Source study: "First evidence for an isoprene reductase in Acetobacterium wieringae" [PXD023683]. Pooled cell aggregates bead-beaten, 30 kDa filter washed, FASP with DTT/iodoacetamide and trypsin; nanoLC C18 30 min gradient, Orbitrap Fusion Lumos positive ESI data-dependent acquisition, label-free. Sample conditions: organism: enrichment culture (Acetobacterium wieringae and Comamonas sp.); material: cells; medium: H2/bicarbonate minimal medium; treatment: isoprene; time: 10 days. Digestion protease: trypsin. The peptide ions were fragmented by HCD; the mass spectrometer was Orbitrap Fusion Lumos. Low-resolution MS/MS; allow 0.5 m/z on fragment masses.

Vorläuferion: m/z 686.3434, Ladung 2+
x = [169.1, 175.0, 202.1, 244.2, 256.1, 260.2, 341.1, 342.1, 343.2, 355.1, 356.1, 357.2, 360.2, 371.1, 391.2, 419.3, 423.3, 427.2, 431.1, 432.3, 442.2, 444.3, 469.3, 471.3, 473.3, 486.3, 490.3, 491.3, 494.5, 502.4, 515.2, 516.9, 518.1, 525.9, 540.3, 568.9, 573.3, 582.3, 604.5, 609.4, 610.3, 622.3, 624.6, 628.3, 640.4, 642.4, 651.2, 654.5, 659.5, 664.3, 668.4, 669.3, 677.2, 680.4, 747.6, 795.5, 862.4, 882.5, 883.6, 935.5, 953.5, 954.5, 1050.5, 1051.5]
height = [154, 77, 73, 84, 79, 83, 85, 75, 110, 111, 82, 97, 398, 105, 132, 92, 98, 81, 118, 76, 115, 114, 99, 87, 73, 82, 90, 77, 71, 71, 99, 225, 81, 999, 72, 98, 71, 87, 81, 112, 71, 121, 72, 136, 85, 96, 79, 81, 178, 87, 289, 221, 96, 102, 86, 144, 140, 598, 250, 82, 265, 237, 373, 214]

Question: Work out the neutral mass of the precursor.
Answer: Applying (m/z − 1.00728) × 2 yields 1370.672 Da.

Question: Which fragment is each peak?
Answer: y2+ +LK at 260.2; y3+ +Y at 423.3; y5+ +AD at 609.4; y6+ +A at 680.4; y7+ +D at 795.5; y8+ +S at 882.5; y9+ +A at 953.5; y10+ +P at 1050.5; y10++ at 525.9; b4+ at 419.3; b5+ +A at 490.3; y11-H2O++ at 573.3; b5-NH3+ at 473.3; a4+ at 391.2; a7+ at 664.3; y8+ iso1 at 883.6; y10+ iso1 at 1051.5

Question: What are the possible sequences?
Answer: [Gln->pyro-Glu]-QPIPASDAADYLK
Est. probability: 99%

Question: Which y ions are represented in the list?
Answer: y2, y3, y5, y6, y7, y8, y9 and y10.

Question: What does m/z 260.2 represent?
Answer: You are looking at y2+ at m/z 260.2, which corresponds to the last 2 residues (LK), charge 1+.

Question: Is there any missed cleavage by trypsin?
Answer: Zero.